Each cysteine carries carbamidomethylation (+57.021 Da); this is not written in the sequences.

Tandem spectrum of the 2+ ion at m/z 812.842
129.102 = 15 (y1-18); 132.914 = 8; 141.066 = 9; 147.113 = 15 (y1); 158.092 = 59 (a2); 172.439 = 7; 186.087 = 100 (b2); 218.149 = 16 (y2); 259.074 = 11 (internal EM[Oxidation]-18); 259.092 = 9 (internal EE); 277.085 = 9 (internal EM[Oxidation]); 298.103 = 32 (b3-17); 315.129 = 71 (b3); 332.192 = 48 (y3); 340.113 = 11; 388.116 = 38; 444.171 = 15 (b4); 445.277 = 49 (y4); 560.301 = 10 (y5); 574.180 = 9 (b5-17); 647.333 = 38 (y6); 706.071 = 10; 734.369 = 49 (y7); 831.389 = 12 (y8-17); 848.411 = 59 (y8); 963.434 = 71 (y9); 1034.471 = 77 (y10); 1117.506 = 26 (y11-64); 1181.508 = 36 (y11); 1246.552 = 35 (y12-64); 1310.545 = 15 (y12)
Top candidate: NAEEM[Oxidation]ADNSSDLNAK [99%]
Chemical formula: C62H101N19O30S; Theoretical neutral mass: 1623.6682 Da; Explained intensity: 91%; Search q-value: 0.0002; Measured neutral mass: 1623.669 Da; Residues whose order the peaks leave open: N1-A2

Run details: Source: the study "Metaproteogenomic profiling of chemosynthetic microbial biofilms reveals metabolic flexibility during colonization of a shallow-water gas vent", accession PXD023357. The sample: organism: microbial mat metagenome (Epsilon- and Gammaproteobacteria); material: filamentous microbial biofilm; setting: shallow-water marine gas vent, about 3 m depth; extract: total protein, Laemmli buffer and urea, in-gel trypsin digest; method: label-free nanoLC-MS/MS, C18, Q Exactive HF, data-dependent acquisition. Peptides were produced with trypsin as the protease.